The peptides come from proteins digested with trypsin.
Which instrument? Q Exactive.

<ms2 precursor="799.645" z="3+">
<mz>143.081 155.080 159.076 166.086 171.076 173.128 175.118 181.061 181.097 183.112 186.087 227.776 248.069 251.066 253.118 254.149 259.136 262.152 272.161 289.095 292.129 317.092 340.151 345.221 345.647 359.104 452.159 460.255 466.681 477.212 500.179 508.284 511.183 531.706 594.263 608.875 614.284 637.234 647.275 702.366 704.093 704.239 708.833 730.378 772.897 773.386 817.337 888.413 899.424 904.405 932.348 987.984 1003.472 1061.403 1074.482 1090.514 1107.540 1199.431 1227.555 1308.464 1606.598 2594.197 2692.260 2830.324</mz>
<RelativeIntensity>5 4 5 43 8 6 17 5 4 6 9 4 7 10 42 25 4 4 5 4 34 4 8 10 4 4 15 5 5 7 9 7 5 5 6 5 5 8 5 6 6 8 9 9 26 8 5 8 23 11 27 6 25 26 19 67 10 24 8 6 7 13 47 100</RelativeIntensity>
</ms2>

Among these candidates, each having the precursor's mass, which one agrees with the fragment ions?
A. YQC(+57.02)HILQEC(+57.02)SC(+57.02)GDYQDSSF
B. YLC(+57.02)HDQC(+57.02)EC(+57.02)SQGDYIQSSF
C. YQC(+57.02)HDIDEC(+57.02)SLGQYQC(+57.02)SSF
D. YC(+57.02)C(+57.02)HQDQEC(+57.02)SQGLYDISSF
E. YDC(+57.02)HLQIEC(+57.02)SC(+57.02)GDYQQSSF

Choice C, YQC(+57.02)HDIDEC(+57.02)SLGQYQC(+57.02)SSF.

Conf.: confident
Fragment annotation:
* 166.086 = y1
* 253.118 = y2
* 292.129 = b2
* 340.151 = y3
* 452.159 = b3
* 466.681 = b7++
* 477.212 = GQYQ internal
* 500.179 = y4
* 704.239 = b5
* 817.337 = b6
* 932.348 = b7
* 1061.403 = b8
* 1308.464 = b10
* 1606.598 = b13